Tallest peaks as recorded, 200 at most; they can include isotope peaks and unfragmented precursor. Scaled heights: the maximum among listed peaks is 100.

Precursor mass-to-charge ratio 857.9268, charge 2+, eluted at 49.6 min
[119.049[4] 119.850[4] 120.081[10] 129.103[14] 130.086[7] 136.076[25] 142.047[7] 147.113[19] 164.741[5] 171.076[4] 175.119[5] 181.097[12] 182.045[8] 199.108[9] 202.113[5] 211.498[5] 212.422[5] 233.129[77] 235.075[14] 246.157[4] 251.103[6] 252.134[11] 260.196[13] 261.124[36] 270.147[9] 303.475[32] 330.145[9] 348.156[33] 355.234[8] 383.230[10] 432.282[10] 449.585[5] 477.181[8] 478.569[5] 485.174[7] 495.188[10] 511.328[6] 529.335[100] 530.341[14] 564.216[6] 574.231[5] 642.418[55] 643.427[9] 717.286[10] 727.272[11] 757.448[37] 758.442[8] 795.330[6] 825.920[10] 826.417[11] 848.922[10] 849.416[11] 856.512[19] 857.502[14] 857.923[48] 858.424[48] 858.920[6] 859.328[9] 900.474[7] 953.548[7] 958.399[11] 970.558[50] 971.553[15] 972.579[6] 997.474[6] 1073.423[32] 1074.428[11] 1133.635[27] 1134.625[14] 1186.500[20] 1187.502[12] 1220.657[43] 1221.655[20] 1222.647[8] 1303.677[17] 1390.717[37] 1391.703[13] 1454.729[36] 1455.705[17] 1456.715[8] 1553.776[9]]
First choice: PYSM[+15.9949]SYNVDLPTAIK
Est. probability: 90%
Mods: oxidation on M4 | Bonds covered: 11 of 14 | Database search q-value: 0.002 | Observed mass: 1713.839 Da
Fragment annotation:
129.103 → y1-H2O
130.086 → y1-NH3
136.076 → Y immonium
147.113 → y1
181.097 → int(PT-H2O)
199.108 → int(PT)
233.129 → a2
235.075 → int(SM[+15.9949])
251.103 → int(YS)
252.134 → int(PTA-H2O)
260.196 → y2
261.124 → b2
270.147 → int(PTA)
330.145 → b3-H2O
348.156 → b3
383.230 → int(LPTA)
432.282 → y4
477.181 → b4-H2O
485.174 → int(YSM[+15.9949]S)
495.188 → b4
511.328 → y5-H2O
529.335 → y5
530.341 → y5 isotope
564.216 → b5-H2O
642.418 → y6
643.427 → y6 isotope
727.272 → b6-H2O
757.448 → y7
795.330 → b7-CH4SO
825.920 → precursor-CH4SO^2+
826.417 → precursor-CH4SO^2+ isotope
848.922 → precursor-H2O^2+
849.416 → precursor-NH3^2+
857.923 → precursor^2+
858.424 → precursor^2+ isotope
858.920 → precursor^2+ 2nd isotope
958.399 → b8
970.558 → y9
971.553 → y9 isotope
1073.423 → b9
1074.428 → b9 isotope
1133.635 → y10
1186.500 → b10
1187.502 → b10 isotope
1220.657 → y11
1221.655 → y11 isotope
1390.717 → y13-CH4SO
1454.729 → y13

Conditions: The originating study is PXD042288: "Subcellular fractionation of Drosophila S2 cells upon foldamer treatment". organism=Drosophila melanogaster. Sample details: material: cultured cells; medium: Schneider's Drosophila medium; time: 48 h. The enzyme used for digestion was trypsin. Which instrument and fragmentation? Q Exactive HF and HCD.